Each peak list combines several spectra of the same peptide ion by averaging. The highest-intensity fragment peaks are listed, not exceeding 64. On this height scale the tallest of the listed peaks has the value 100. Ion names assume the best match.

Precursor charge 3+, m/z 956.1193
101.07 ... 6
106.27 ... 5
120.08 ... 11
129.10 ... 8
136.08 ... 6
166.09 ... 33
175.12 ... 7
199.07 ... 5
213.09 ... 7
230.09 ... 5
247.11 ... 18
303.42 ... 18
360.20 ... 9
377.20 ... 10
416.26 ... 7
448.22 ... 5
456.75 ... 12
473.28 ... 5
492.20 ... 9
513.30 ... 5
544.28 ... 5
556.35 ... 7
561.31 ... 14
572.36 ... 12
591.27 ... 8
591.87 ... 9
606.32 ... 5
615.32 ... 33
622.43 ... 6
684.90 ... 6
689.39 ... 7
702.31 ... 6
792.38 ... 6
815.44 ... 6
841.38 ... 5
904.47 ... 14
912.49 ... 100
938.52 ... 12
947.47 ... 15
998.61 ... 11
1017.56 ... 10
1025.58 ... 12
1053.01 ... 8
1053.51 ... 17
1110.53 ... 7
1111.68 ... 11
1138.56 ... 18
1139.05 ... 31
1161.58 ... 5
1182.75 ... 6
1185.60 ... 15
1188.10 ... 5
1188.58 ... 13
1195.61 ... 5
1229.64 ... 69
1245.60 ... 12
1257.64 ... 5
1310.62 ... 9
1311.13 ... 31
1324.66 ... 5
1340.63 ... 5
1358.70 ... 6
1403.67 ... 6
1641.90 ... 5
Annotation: 175.12 y1 | 416.26 y4 | 572.36 y6 | 815.44 y8 | 912.49 y9 | 456.75 y9(2+) | 1025.58 y10 | 513.30 y10(2+) | 1185.60 y11 | 1053.01 y19(2+) | 1138.56 y21(2+) | 1188.10 y22(2+) | 1310.62 y24(2+) | 247.11 b2 | 492.20 b4 | 591.27 b5 | 841.38 b15(2+) | 1311.13 b24(2+) | 213.09 int. PD | 702.31 int. PDRAFD | 120.08 imm(F) | 1053.51 y19(2+) iso1 | 1139.05 y21(2+) iso1
Call: VM[Oxidation]MNVGNPDRAFDFAC[Carbamidomethyl]LPNEGVGLAR - 98%
Intensity explained: 45%
Bond coverage: 12 of 25
Source protein: Phosphoenolpyruvate synthase (ppsA, P23538)
Protein's organism: Escherichia coli
Stretches of unproven order: V1-M2, M3-N4, G6-N7, P8-A15, N19-E20, G21-V22, G23-L24

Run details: The material is from Escherichia coli. Ions fragmented via HCD.